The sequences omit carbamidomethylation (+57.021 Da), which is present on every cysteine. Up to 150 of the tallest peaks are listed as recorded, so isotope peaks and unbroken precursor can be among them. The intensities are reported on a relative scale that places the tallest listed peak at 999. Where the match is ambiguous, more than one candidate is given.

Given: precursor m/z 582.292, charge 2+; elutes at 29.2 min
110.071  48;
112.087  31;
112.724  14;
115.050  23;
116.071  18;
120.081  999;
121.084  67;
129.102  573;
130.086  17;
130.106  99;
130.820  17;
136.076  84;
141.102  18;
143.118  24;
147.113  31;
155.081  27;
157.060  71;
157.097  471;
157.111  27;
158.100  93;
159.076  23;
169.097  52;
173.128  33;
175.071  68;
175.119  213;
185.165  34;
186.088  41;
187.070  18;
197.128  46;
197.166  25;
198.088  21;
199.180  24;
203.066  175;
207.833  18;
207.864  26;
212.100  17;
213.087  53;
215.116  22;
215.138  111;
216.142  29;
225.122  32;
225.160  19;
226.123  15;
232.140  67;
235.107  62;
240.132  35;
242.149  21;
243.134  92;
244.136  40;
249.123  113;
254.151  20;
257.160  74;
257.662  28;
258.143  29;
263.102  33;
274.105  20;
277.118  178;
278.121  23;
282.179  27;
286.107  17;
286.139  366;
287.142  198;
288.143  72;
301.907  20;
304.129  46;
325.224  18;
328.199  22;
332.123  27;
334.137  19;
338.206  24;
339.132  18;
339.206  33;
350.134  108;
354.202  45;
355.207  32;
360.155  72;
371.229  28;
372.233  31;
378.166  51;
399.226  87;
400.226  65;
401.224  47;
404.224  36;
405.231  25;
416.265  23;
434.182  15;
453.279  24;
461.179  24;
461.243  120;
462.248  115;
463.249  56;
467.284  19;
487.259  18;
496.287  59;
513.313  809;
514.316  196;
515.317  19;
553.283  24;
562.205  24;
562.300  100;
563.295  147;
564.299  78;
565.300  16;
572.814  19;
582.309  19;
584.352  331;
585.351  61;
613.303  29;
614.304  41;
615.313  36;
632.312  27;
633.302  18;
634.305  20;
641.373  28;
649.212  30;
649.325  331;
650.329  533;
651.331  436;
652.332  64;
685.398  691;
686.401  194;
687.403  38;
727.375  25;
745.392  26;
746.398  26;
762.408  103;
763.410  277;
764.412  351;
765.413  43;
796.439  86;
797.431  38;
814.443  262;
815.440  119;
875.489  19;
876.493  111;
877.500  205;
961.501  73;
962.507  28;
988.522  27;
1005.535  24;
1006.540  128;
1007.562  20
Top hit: SDFETAPALGR
Certainty: probable, 90%
PTMs: none; Molecular formula: C50H78N14O18; Monoisotopic mass: 1162.5619 Da; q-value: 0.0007
Ions assigned:
112.087  immonium R-NH3
120.081  immonium F
121.084  immonium F isotope
175.071  a2
175.119  y1
203.066  b2
215.116  y2-NH3
232.140  y2
240.132  internal APA
242.149  internal ALG
257.160  y5++
257.662  y5++ isotope
282.179  internal PAL
328.199  y3-NH3
332.123  b3-H2O
350.134  b3
360.155  internal FET-H2O
378.166  internal FET
416.265  y4
496.287  y5-NH3
513.313  y5
514.316  y5 isotope
515.317  y5 2nd isotope
584.352  y6
585.351  y6 isotope
685.398  y7
686.401  y7 isotope
687.403  y7 2nd isotope
814.443  y8
815.440  y8 isotope
961.501  y9
962.507  y9 isotope

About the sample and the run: Digested with trypsin. The spectra come from Q Exactive, and fragmentation was by HCD.